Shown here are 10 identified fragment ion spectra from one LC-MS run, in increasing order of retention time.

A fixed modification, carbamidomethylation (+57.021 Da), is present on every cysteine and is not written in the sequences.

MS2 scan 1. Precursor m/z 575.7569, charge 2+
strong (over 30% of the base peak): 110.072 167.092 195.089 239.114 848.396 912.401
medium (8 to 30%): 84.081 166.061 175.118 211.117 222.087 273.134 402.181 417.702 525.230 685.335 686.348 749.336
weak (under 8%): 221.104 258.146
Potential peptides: {"THYGM[Oxidation]QQNR": 0.99}
PTMs: oxidation on M5; Protein match: Tetratricopeptide repeat protein (MXAN_2541, Q1D9B3); Position in protein: 372-380; Stretches of unproven order: G4-N8
Annotation: {"175.12": "y1+", "749.34": "y6+", "912.40": "y7+", "525.23": "y8++", "239.11": "b2+", "402.18": "b3+", "685.34": "y6-CH4SO+", "848.40": "y7-CH4SO+", "221.10": "b2-H2O+", "211.12": "a2+", "110.07": "imm(H)"}

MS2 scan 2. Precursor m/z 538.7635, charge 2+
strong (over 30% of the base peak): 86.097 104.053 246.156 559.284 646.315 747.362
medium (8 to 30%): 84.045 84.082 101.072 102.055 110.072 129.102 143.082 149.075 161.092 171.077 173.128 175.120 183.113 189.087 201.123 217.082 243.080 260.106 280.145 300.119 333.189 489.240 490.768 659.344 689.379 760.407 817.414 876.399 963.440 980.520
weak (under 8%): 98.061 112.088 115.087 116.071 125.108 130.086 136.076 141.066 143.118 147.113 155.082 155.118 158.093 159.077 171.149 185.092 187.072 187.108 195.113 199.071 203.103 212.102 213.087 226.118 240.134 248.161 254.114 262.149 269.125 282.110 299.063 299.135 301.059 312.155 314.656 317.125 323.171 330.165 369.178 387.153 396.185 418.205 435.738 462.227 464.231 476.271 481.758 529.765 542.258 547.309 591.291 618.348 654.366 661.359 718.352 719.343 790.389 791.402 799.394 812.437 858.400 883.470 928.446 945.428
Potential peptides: {"LSETSPEASR": 0.99}
PTMs: none; Protein match: Tetratricopeptide repeat protein (MXAN_1328, Q1DCN8); Position in protein: 225-234; Stretches of unproven order: none
Annotation: {"175.12": "y1+", "262.15": "y2+", "333.19": "y3+", "462.23": "y4+", "559.28": "y5+", "280.15": "y5++", "646.32": "y6+", "747.36": "y7+", "876.40": "y8+", "963.44": "y9+", "201.12": "b2+", "330.17": "b3+", "158.09": "y1-NH3+", "542.26": "y5-NH3+", "314.66": "y6-H2O++", "858.40": "y8-H2O+", "945.43": "y9-H2O+", "183.11": "b2-H2O+", "312.16": "b3-H2O+", "173.13": "a2+", "529.77": "prec-H2O++", "141.07": "int AS-H2O", "159.08": "int AS", "185.09": "int SP", "199.07": "int SE-H2O", "217.08": "int SE", "84.05": "imm(E-H2O)", "86.10": "imm(L/I)", "102.06": "imm(E)", "112.09": "imm(R-NH3)"}
Probably mixed in: STQAAAAVETK, 2+, precursor 538.78. Ions: y1+ 147.11, b2+ 189.09, y2+ 248.16, y4+ 476.27, y5+ 547.31, y6+ 618.35, y7+ 689.38

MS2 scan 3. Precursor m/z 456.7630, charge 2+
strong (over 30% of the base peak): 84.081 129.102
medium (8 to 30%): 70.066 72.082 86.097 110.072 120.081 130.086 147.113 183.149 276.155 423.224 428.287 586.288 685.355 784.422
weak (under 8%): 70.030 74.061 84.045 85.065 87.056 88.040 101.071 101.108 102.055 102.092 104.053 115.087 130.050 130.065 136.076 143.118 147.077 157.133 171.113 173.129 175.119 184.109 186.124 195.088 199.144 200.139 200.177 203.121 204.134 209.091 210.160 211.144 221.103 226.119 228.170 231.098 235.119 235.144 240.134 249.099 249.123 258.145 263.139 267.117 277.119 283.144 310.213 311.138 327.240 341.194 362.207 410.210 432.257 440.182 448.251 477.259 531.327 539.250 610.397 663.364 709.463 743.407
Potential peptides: {"KVVYFEK": 0.99}
PTMs: none; Protein match: Response regulator (MXAN_6627, Q1CXX8); Position in protein: 273-279; Stretches of unproven order: none
Annotation: {"147.11": "y1+", "276.16": "y2+", "423.22": "y3+", "586.29": "y4+", "685.36": "y5+", "784.42": "y6+", "228.17": "b2+", "327.24": "b3+", "129.10": "y1-H2O+", "130.09": "y1-NH3+", "258.15": "y2-H2O+", "210.16": "b2-H2O+", "211.14": "b2-NH3+", "310.21": "b3-NH3+", "101.11": "a1+", "200.18": "a2+", "448.25": "prec-NH3++", "362.21": "int VVY", "410.21": "int VYF", "440.18": "int YFE", "539.25": "int VYFE", "72.08": "imm(V)", "84.05": "imm(E-H2O)", "84.08": "imm(K-NH3)", "102.06": "imm(E)", "120.08": "imm(F)", "136.08": "imm(Y)"}

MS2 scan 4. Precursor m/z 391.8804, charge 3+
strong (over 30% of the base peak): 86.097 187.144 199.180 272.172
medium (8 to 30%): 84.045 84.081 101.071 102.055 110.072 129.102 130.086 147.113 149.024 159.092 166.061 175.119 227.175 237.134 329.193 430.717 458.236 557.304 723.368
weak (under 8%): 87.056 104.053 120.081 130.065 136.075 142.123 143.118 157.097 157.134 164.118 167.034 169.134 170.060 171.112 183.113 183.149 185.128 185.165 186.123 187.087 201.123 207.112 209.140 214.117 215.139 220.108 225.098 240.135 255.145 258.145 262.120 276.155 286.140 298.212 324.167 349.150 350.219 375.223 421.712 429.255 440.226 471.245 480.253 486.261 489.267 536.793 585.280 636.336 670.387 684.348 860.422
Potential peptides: {"TLVHSFNVEK": 0.99}
PTMs: none; Protein match: Alpha-2-macroglobulin (MXAN_0585, Q1DES0); Position in protein: 724-733; Stretches of unproven order: none
Annotation: {"147.11": "y1+", "276.16": "y2+", "375.22": "y3+", "489.27": "y4+", "636.34": "y5+", "723.37": "y6+", "860.42": "y7+", "430.72": "y7++", "480.25": "y8++", "536.79": "y9++", "215.14": "b2+", "129.10": "y1-H2O+", "130.09": "y1-NH3+", "258.15": "y2-H2O+", "421.71": "y7-H2O++", "471.25": "y8-H2O++", "187.14": "a2+", "324.17": "int VHS", "349.15": "int SFN", "350.22": "int LVH", "84.05": "imm(E-H2O)", "84.08": "imm(K-NH3)", "86.10": "imm(L/I)", "87.06": "imm(N)", "102.06": "imm(E)", "110.07": "imm(H)", "120.08": "imm(F)"}

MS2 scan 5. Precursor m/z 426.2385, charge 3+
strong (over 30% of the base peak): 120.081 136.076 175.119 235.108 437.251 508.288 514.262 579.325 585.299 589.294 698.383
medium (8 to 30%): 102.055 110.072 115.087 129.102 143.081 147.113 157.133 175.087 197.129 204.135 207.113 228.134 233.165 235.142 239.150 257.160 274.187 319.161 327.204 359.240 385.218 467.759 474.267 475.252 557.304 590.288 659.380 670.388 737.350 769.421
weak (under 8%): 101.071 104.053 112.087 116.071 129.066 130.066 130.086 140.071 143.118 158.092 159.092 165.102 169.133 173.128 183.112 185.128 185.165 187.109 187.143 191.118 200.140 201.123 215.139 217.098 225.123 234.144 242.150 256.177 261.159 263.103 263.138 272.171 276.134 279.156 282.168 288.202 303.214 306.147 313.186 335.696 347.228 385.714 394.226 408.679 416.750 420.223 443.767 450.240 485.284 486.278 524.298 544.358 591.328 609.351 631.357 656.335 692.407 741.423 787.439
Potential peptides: {"VREEALAAYVR": 0.99}
PTMs: none; Protein match: Non-ribosomal peptide synthetase/polyketide synthase (MXAN_3779, Q1D5W2); Position in protein: 4599-4609; Stretches of unproven order: V1-R2
Annotation: {"175.12": "y1+", "274.19": "y2+", "437.25": "y3+", "508.29": "y4+", "579.33": "y5+", "692.41": "y6+", "256.18": "b2+", "385.22": "b3+", "514.26": "b4+", "585.30": "b5+", "698.38": "b6+", "769.42": "b7+", "158.09": "y1-NH3+", "257.16": "y2-NH3+", "420.22": "y3-NH3+", "239.15": "b2-NH3+", "120.08": "b2-NH3++", "557.30": "a5+", "670.39": "a6+", "741.42": "a7+", "115.09": "int AA-CO", "143.08": "int AA", "157.13": "int AL-CO", "185.13": "int AL", "207.11": "int AY-CO", "235.11": "int AY", "235.14": "int YV-CO", "263.14": "int YV", "306.15": "int AAY", "327.20": "int ALAA", "102.06": "imm(E)", "112.09": "imm(R-NH3)", "136.08": "imm(Y)"}

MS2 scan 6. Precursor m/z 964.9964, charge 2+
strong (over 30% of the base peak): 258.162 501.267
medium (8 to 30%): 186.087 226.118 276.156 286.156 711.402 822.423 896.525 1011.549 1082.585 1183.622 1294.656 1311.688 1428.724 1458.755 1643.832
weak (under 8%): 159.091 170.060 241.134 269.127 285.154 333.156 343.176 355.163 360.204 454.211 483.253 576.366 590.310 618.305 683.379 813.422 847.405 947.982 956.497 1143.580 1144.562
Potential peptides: {"WVGQFQTADGKPIPQEK": 0.99}
PTMs: none; Protein match: Uncharacterized protein (MXAN_7038, Q1CWS2); Position in protein: 134-150; Stretches of unproven order: W1-V2, G10-K11, P12-I13, P14-Q15, E16-K17
Annotation: {"276.16": "y2+", "501.27": "y4+", "711.40": "y6+", "896.53": "y8+", "1011.55": "y9+", "1082.59": "y10+", "1183.62": "y11+", "1311.69": "y12+", "1458.76": "y13+", "1643.83": "y15+", "822.42": "y15++", "286.16": "b2+", "343.18": "b3+", "618.31": "b5+", "847.41": "b7+", "1428.72": "b13+", "483.25": "y4-H2O+", "1294.66": "y12-NH3+", "813.42": "y15-H2O++", "454.21": "b4-NH3+", "258.16": "a2+", "590.31": "a5+", "956.50": "prec-NH3++", "186.09": "int GQ", "226.12": "int PQ", "285.15": "int VGQ", "333.16": "int GQF", "355.16": "int PQE", "159.09": "imm(W)"}

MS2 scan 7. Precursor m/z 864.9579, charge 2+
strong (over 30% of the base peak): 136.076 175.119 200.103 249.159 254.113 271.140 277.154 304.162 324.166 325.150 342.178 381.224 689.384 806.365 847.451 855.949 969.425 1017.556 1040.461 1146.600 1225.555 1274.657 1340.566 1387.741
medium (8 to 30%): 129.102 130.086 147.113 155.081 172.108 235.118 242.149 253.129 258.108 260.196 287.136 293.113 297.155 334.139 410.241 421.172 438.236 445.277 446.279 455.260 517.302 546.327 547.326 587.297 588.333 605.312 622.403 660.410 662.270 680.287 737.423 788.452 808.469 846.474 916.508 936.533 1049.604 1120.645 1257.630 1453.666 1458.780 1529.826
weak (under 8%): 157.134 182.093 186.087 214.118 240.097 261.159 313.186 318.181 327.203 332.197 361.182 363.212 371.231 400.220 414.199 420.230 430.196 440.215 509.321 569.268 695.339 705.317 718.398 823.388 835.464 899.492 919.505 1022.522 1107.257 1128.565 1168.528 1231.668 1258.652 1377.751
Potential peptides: {"QAAALQETQVTAQEIK": 0.99}
PTMs: none; Protein match: Methyl-accepting chemotaxis protein (MXAN_6027, Q1CZL1); Position in protein: 283-298; Stretches of unproven order: Q1-A2, Q13-E14
Annotation: {"147.11": "y1+", "260.20": "y2+", "517.30": "y4+", "588.33": "y5+", "689.38": "y6+", "788.45": "y7+", "916.51": "y8+", "1017.56": "y9+", "1146.60": "y10+", "1274.66": "y11+", "1387.74": "y12+", "1458.78": "y13+", "1529.83": "y14+", "200.10": "b2+", "271.14": "b3+", "342.18": "b4+", "455.26": "b5+", "129.10": "y1-H2O+", "130.09": "y1-NH3+", "371.23": "y3-H2O+", "899.49": "y8-NH3+", "1257.63": "y11-NH3+", "182.09": "b2-H2O+", "253.13": "b3-H2O+", "254.11": "b3-NH3+", "324.17": "b4-H2O+", "325.15": "b4-NH3+", "438.24": "b5-NH3+", "695.34": "b7-NH3+", "1022.52": "b10-H2O+", "172.11": "a2+", "855.95": "prec-H2O++", "214.12": "int AAA", "313.19": "int ALQ", "327.20": "int AAAL", "400.22": "int QVTA", "430.20": "int TAQE"}
Probably mixed in: IYLDGQAYTTQDADR, 2+, precursor 865.40. Ions: y1+ 175.12, b2+ 277.15, y3+ 361.18, y6+ 705.32, y7+ 806.37, y8+ 969.43, y9+ 1040.46, y10+ 1168.53, y12+ 1340.57

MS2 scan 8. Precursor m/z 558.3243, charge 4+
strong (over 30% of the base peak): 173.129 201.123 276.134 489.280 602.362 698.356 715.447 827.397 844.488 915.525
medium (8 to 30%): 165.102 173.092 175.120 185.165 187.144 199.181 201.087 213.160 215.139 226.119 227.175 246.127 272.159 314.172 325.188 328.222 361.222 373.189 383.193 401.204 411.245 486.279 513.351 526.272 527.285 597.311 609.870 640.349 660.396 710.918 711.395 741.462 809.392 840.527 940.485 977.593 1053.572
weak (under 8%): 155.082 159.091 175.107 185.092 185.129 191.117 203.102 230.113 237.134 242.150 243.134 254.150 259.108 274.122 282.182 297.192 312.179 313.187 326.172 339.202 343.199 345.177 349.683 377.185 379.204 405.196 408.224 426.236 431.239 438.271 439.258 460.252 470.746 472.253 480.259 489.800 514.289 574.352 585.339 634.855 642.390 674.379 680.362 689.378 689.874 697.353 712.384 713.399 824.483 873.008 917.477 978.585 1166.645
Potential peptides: {"IVCLPGAVTTAAVHVVEPLRK": 0.99}
PTMs: only the fixed ones; Protein match: Semialdehyde dehydrogenase family protein (MXAN_2560, Q1D994); Position in protein: 128-148; Stretches of unproven order: I1-V2, A7-V8, A12-V13, P18-K21
Annotation: {"513.35": "y4+", "642.39": "y5+", "741.46": "y6+", "840.53": "y7+", "977.59": "y8+", "574.35": "y10++", "609.87": "y11++", "660.40": "y12++", "710.92": "y13++", "824.48": "y16++", "873.01": "y17++", "213.16": "b2+", "373.19": "b3+", "486.28": "b4+", "640.35": "b6+", "313.19": "y5-NH3++", "185.17": "a2+"}
Probably mixed in: GAFQTLLIETADVHR, 3+, precursor 557.63. Ions: y1+ 175.12, b3+ 276.13, y2+ 312.18, y3+ 411.25, y4+ 526.27, y5+ 597.31, y6+ 698.36, y7+ 827.40, y8+ 940.49, y9+ 1053.57

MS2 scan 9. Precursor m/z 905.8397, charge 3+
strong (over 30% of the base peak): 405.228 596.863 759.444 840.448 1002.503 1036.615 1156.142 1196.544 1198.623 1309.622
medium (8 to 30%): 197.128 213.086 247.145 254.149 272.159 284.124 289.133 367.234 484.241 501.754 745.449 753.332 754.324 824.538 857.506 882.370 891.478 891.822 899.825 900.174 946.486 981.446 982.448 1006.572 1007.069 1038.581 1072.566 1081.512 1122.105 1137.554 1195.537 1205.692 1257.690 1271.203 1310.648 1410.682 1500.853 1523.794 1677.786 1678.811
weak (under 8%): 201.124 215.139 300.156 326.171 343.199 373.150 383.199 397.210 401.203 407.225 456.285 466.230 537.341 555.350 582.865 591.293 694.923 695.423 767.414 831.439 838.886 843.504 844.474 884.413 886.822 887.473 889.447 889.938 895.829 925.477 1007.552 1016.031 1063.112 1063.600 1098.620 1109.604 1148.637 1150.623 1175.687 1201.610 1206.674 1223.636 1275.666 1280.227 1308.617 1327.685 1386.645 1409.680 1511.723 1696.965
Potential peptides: {"ALSLAVLRPDRPVEPVPSNIADVMR": 0.99}
PTMs: none; Protein match: histidine kinase (MXAN_4640, Q1D3G7); Position in protein: 735-759; Stretches of unproven order: A1-S3, L4-A5, L7-R8, P9-D10, P12-V13, P15-V16, P17-N19
Annotation: {"405.23": "y3+", "591.29": "y5+", "1002.50": "y9+", "501.75": "y9++", "1198.62": "y11+", "1327.69": "y12+", "1523.79": "y14+", "840.45": "y15++", "946.49": "y17++", "272.16": "b3+", "456.29": "b5+", "555.35": "b6+", "824.54": "b8+", "1036.62": "b10+", "596.86": "b11++", "694.92": "b13++", "759.44": "b14++", "857.51": "b16++", "1006.57": "b19++", "1063.11": "b20++", "1098.62": "b21++", "1156.14": "b22++", "1205.69": "b23++", "1271.20": "b24++", "289.13": "y2-NH3+", "401.20": "y7-NH3++", "1310.65": "y12-NH3+", "831.44": "y15-H2O++", "889.45": "y16-NH3++", "1016.03": "y18-NH3++", "1072.57": "y19-NH3++", "1122.11": "y20-NH3++", "1257.69": "y23-NH3++", "254.15": "b3-H2O+", "367.23": "b4-H2O+", "537.34": "b6-H2O+", "1175.69": "b11-NH3+", "1500.85": "b14-NH3+", "1696.97": "b16-NH3+", "899.83": "prec-H2O+++", "900.17": "prec-NH3+++", "197.13": "int PV", "201.12": "int LS", "213.09": "int PD", "300.16": "int IAD", "326.17": "int PVE", "1007.07": "b19++ iso1"}

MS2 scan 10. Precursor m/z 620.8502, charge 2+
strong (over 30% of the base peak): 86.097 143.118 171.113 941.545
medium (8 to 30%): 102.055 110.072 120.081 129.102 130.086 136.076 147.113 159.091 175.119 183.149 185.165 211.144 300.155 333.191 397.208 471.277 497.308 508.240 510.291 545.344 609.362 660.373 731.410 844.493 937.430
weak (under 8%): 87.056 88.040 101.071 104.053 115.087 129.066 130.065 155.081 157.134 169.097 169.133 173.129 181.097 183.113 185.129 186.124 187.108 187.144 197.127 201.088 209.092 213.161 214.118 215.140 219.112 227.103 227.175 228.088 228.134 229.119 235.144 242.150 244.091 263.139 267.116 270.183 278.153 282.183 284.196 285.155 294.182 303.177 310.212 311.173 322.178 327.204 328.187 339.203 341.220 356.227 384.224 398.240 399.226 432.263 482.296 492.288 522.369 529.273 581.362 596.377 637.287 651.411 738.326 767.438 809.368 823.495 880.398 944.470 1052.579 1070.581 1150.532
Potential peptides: {"GLEPLADLVWK": 0.99}
PTMs: none; Protein match: S1 RNA binding domain protein (MXAN_1391, Q1DCH5); Position in protein: 120-130; Stretches of unproven order: G1-L2
Annotation: {"147.11": "y1+", "333.19": "y2+", "432.26": "y3+", "545.34": "y4+", "660.37": "y5+", "731.41": "y6+", "844.49": "y7+", "941.55": "y8+", "471.28": "y8++", "1070.58": "y9+", "171.11": "b2+", "300.16": "b3+", "397.21": "b4+", "510.29": "b5+", "129.10": "y1-H2O+", "130.09": "y1-NH3+", "322.18": "y5-NH3++", "1052.58": "y9-H2O+", "143.12": "a2+", "482.30": "a5+", "157.13": "int LA-CO", "183.15": "int PL-CO", "185.13": "int LA", "185.17": "int LV-CO", "209.09": "int EP-H2O", "211.14": "int PL", "213.16": "int LV", "227.10": "int EP", "229.12": "int DL", "282.18": "int PLA", "328.19": "int DLV", "399.23": "int ADLV", "609.36": "int PLADLV", "86.10": "imm(L/I)", "88.04": "imm(D)", "102.06": "imm(E)", "159.09": "imm(W)"}

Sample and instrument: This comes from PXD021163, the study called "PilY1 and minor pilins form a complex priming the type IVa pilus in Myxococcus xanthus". The sample was prepared from Myxococcus xanthus DK 1622. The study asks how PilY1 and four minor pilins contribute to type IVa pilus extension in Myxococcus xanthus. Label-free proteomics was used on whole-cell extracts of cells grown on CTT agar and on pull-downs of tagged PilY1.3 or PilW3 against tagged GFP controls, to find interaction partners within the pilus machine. Experimental condition: strain: DK1622 derivative. Digest: trypsin. MS/MS acquired on Q Exactive.